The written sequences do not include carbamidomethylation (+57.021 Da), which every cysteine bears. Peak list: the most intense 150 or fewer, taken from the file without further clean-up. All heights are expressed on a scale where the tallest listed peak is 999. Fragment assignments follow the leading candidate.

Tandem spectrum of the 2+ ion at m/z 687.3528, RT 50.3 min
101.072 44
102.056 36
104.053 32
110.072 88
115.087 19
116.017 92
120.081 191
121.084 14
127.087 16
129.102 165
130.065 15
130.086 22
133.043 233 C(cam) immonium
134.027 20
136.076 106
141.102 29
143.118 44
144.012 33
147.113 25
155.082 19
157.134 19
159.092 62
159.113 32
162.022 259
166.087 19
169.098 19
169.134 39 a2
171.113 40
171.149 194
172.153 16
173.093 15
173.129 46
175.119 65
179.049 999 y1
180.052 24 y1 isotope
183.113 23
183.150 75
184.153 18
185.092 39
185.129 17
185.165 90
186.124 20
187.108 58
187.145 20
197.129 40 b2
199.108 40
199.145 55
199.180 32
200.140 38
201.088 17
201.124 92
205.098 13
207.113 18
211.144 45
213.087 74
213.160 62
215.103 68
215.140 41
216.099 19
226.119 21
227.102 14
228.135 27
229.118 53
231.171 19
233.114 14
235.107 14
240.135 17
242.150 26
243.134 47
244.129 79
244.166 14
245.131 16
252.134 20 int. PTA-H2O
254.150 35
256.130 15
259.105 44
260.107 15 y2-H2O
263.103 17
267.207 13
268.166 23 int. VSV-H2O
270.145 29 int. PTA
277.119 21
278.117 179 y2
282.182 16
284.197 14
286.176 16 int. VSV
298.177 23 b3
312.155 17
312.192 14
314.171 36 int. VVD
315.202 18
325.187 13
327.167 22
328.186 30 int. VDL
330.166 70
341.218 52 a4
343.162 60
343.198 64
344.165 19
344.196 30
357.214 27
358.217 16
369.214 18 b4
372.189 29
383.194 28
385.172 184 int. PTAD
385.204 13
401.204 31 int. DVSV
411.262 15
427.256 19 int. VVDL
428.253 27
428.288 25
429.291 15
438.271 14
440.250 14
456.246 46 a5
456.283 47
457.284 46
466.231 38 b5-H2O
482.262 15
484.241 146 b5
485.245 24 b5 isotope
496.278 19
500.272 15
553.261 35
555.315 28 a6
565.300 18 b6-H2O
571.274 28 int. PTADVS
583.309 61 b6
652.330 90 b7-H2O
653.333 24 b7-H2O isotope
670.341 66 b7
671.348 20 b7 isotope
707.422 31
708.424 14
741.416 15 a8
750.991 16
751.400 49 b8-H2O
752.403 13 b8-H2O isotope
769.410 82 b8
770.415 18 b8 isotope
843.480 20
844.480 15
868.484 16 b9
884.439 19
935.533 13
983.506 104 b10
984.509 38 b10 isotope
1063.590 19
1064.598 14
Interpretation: VPTADVSVVDLVC - 0.99
Formula: C59H100N14O21S | Explained intensity: 41% | Bond coverage: 11 of 12 | Neutral mass: 1372.691 Da | Specificity: one end was not made by the enzyme | Order taken from the database: V1-P2

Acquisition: Biological source: Macrostomum lignano. Experimental condition: strain: DV1. The digesting enzyme was trypsin. Fragmentation by HCD; spectra measured on Q Exactive.